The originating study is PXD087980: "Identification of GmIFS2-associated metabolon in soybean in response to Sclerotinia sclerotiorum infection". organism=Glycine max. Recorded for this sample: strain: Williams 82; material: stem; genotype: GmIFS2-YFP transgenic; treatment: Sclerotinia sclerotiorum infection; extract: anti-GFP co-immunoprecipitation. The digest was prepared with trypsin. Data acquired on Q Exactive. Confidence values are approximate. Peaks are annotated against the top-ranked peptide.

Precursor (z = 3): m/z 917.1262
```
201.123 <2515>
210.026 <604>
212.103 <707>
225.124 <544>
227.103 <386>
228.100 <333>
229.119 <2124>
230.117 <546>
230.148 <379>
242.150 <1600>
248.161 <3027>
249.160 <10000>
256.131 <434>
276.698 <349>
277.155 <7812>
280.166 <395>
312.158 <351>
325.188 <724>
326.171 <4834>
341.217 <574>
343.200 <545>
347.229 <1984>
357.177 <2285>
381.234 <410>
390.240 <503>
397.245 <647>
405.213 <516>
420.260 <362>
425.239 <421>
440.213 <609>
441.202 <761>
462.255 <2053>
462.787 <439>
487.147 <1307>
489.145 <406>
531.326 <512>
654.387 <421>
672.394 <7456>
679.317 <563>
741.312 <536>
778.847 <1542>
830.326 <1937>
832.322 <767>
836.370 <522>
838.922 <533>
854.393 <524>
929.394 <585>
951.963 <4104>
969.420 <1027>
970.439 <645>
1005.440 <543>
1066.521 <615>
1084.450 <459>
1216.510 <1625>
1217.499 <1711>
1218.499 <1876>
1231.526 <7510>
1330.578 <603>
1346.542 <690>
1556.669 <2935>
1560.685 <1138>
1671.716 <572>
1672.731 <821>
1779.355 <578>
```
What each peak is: 248.161 -> y2, 347.229 -> y3, 462.255 -> y4, 672.394 -> y6, 838.922 -> y14^2, 951.963 -> y16^2, 277.155 -> b2, 390.240 -> b3, 230.148 -> y2-18, 654.387 -> y6-18, 249.160 -> a2, 201.123 -> int. VT, 227.103 -> int. PE, 229.119 -> int. LD, 242.150 -> int. IQ, 325.188 -> int. IQT-18, 326.171 -> int. LDP, 343.200 -> int. IQT, 405.213 -> int. YIQ, 425.239 -> int. PLDV, 441.202 -> int. DPLD
Best hit: LYIQTLDPENEDRLDFDPLDVTK [highly likely]
Mods: none
Formula: C122H189N29O43
Calculated monoisotopic mass: 2748.3494 Da
Precursor error: +2.7 ppm
Explained intensity: 56%
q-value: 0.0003